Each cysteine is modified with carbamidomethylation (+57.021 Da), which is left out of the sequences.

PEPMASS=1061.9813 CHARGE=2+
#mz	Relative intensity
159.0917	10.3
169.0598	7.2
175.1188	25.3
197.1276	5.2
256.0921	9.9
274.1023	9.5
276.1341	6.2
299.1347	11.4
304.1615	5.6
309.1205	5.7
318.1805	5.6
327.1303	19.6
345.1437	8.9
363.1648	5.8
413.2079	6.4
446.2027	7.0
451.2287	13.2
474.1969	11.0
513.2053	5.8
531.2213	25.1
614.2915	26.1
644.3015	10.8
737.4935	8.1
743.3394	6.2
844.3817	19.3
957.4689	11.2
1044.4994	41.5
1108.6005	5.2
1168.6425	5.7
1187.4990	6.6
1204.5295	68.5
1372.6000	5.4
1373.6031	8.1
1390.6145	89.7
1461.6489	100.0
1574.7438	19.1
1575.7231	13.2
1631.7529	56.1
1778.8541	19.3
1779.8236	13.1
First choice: EGSAFGLAWCSLTEYFER, confident, 99%
PTMs: only the fixed ones
Chemical formula: C96H135N23O30S
Theoretical neutral mass: 2121.9466 Da
Intensity explained: 86%
Bond coverage: 15 of 17
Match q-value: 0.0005
Specificity: one end was not made by the enzyme
Ion assignments:
m/z 159.0917: imm(W)
m/z 169.0598: b2-18
m/z 175.1188: y1
m/z 256.0921: b3-18
m/z 274.1023: b3
m/z 276.1341: internal AFG
m/z 304.1615: y2
m/z 318.1805: internal FGL
m/z 327.1303: b4-18
m/z 345.1437: b4
m/z 363.1648: internal GSAF
m/z 451.2287: y3
m/z 474.1969: b5-18
m/z 531.2213: b6-18
m/z 614.2915: y4
m/z 644.3015: b7-18
m/z 743.3394: y5
m/z 844.3817: y6
m/z 957.4689: y7
m/z 1044.4994: y8
m/z 1187.4990: y9-17
m/z 1204.5295: y9
m/z 1372.6000: y10-18
m/z 1373.6031: y10-17
m/z 1390.6145: y10
m/z 1461.6489: y11
m/z 1574.7438: y12
m/z 1631.7529: y13

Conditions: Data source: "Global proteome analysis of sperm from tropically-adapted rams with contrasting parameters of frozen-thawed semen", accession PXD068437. Sample species: Ovis aries. The peptides result from digestion with trypsin. MS instrument: Q Exactive Plus.